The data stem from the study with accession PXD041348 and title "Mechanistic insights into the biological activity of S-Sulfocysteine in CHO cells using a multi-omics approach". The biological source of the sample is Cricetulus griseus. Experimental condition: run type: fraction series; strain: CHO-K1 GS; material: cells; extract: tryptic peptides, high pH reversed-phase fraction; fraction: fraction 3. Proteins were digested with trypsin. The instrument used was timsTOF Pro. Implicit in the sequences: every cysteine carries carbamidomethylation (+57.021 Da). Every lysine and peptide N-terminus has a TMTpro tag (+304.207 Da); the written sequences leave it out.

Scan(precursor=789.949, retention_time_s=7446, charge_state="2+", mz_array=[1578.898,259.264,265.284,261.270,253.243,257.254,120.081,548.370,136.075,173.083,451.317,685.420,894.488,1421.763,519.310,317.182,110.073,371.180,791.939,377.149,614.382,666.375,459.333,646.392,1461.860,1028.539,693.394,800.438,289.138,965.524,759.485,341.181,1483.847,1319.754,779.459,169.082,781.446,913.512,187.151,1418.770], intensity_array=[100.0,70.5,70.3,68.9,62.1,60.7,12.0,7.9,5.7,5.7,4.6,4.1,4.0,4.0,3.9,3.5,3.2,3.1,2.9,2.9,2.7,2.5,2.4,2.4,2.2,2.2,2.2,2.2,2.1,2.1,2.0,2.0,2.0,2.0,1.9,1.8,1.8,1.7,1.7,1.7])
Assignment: VDFIDAYK, probability 0.90
Mods: only the fixed ones; Share of listed intensity explained: 27%; Backbone bonds with an ion: 6 of 7; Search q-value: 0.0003; Observed mass: 1577.883 Da; Order taken from the database: V1-D2
Marked peaks:
120.081 imm F
136.075 imm Y
451.317 y1
519.310 b2
614.382 y2
666.375 b3
685.420 y3
779.459 b4
781.446 precursor-NH3²⁺
800.438 y4
894.488 b5
965.524 b6
1578.898 precursor